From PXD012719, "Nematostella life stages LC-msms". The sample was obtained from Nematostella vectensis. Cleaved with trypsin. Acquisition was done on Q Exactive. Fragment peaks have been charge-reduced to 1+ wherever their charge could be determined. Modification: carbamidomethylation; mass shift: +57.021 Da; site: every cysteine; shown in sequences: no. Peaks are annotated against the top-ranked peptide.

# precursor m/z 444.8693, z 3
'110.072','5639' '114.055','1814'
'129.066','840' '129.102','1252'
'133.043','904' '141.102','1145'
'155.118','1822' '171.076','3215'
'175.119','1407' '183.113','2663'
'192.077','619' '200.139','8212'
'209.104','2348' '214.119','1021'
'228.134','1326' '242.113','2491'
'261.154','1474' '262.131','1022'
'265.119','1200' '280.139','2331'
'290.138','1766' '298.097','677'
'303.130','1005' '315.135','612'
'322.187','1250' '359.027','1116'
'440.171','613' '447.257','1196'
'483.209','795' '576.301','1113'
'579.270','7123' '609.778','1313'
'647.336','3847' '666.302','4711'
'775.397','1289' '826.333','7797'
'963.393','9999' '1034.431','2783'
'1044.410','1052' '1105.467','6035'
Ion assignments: y7 at 963.393, a2 at 200.139, y6 at 826.333, y4 at 579.270, y9 at 1105.467, imm(H) at 110.072, y5 at 666.302, y8 at 1034.431, int. AH at 209.104, int. AAH at 280.139, y4^2 at 290.138, y1 at 175.119, b2 at 228.134, y10^2 at 609.778, y2 at 322.187, imm(C(cam)) at 133.043, int. HC at 298.097, int. AAHC at 440.171
Top hit: NLAAHCSPCFR (99%)
Matched intensity: 67% | Bond coverage: 9 of 10 | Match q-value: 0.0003 | Protein: Small ribosomal subunit protein uS17 (NEMVEDRAFT_v1g239074, A7RL80) | Protein positions: 106-116 | Organism: Nematostella vectensis